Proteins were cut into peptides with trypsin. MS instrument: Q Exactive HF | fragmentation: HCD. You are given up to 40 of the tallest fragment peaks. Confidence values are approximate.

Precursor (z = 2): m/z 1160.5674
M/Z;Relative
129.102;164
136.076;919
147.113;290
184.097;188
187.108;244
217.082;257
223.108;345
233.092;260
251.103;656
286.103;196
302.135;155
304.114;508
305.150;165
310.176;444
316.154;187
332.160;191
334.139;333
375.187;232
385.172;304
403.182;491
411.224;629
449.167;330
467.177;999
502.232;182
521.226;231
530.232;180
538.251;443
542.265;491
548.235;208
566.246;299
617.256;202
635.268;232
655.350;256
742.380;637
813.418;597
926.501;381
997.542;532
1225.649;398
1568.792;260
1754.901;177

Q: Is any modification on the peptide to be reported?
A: Yes, the peptide has succinylation on K11.

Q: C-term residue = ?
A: K, lysine.

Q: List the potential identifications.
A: {"YSTDVSVDEVK[Succinyl]ALASLMTYK": "confident, 99%"}

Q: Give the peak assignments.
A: {"129.102": "y1-H2O", "136.076": "immonium Y", "147.113": "y1", "187.108": "internal VS", "217.082": "internal TD", "223.108": "a2", "233.092": "b2-H2O", "251.103": "b2", "286.103": "internal STD-H2O", "302.135": "internal DVS", "304.114": "internal STD", "310.176": "y2", "334.139": "b3-H2O", "403.182": "internal STDV", "411.224": "y3", "449.167": "b4-H2O", "467.177": "b4", "538.251": "a5", "542.265": "y4", "548.235": "b5-H2O", "566.246": "b5", "635.268": "b6-H2O", "655.350": "y5", "742.380": "y6", "813.418": "y7", "926.501": "y8", "997.542": "y9", "1225.649": "y10", "1568.792": "y13", "1754.901": "y15"}

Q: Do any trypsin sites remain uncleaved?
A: The peptide contains none.